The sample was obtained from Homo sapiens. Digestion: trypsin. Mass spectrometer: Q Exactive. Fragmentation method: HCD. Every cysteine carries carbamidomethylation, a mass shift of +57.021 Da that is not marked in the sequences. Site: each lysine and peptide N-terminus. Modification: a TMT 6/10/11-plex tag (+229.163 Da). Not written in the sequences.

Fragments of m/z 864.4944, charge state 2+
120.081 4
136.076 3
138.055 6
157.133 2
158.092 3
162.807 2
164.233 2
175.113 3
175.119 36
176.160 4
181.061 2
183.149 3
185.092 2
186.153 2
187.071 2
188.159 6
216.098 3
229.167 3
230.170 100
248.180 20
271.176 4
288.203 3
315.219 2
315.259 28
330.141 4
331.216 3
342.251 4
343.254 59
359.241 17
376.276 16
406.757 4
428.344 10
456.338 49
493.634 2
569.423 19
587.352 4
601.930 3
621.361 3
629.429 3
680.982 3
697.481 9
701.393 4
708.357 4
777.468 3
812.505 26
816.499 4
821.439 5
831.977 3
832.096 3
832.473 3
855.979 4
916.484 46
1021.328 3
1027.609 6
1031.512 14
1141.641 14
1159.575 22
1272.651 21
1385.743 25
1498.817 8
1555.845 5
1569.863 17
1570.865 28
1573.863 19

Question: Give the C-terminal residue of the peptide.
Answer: It is arginine (R).

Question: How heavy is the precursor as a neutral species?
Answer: Applying (m/z − 1.00728) × 2 yields 1726.974 Da.

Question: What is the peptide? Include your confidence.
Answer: LLLQDSQNVEALR - 99%

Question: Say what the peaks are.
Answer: 158.092 y1-NH3+; 175.119 y1+; 216.098 int SQ; 230.170 tag ion; 271.176 y2-NH3+; 288.203 y2+; 315.259 a1+; 330.141 int SQN; 343.254 b1+; 359.241 y3+; 428.344 a2+; 456.338 b2+; 569.423 b3+; 587.352 y5+; 697.481 b4+; 701.393 y6+; 812.505 b5+; 855.979 precursor-NH3++; 916.484 y8+; 1031.512 y9+; 1141.641 b8+; 1159.575 y10+; 1272.651 y11+; 1385.743 y12+

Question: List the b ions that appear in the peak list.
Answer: b1, b2, b3, b4, b5 and b8.

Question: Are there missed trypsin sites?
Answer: No missed cleavages.

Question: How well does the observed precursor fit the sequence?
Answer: Theoretical m/z 864.4963; mass error -2.2 ppm.